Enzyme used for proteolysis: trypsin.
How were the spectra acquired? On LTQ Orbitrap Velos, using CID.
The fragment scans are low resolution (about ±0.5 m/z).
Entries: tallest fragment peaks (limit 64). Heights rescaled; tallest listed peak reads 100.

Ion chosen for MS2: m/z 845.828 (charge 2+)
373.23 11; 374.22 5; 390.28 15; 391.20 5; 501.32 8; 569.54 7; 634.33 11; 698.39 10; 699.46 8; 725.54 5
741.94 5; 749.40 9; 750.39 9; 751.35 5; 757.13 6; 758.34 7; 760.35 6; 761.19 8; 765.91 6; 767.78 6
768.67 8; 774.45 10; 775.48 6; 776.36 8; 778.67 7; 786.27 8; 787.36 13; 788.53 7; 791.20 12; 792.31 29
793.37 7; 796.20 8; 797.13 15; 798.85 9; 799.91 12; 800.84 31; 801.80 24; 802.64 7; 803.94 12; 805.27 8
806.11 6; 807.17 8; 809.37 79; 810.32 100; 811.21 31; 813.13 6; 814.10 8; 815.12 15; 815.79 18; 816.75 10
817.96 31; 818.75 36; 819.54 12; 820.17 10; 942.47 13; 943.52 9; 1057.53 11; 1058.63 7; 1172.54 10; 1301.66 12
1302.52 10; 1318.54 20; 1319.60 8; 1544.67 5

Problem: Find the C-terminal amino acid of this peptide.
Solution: Lysine, K.

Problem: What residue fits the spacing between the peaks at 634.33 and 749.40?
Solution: With a residue mass of 115.03, aspartate (D) matches the gap of 115.07.

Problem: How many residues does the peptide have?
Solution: Residue count: 13.

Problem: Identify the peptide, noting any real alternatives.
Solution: TRDPVEEDDDEY[Phospho]K (confidence 99%)

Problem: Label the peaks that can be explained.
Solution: 373.23 b3, 390.28 y2, 391.20 y2 isotope, 501.32 y3-H2O, 569.54 b5, 634.33 y4, 698.39 b6, 749.40 y5, 809.37 b7-H2O, 942.47 b8, 943.52 b8 isotope, 1057.53 b9, 1058.63 b9 isotope, 1172.54 b10, 1301.66 b11, 1302.52 b11 isotope, 1318.54 y10, 1319.60 y10 isotope, 1544.67 b12

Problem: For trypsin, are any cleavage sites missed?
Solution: 1 skipped, after R2.